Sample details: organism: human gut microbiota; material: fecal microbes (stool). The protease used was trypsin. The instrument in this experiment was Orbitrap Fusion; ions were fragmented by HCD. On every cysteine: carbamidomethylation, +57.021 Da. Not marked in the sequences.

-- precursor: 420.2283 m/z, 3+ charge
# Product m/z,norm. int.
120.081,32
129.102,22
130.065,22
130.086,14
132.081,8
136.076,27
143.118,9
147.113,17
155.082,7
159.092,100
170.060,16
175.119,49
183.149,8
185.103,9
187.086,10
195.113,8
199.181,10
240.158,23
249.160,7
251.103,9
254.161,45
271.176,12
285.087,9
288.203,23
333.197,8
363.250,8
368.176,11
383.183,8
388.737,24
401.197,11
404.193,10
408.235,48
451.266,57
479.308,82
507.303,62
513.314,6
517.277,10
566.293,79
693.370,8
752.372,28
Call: PRPGVWDYIR [99%]
Mods: none
Error: +1.0 ppm
Share of listed intensity explained: 66%
Backbone bonds with an ion: 7 of 9
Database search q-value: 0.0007
Stretches of unproven order: P1-R2, P3-G4
Fragment annotation: 136.076 is imm(Y) | 155.082 is int PG | 159.092 is imm(W) | 175.119 is y1 | 254.161 is b2 | 271.176 is y2-NH3 | 288.203 is y2 | 368.176 is y5-NH3²⁺ | 408.235 is b4 | 451.266 is y3 | 479.308 is a5 | 507.303 is b5 | 566.293 is y4 | 752.372 is y5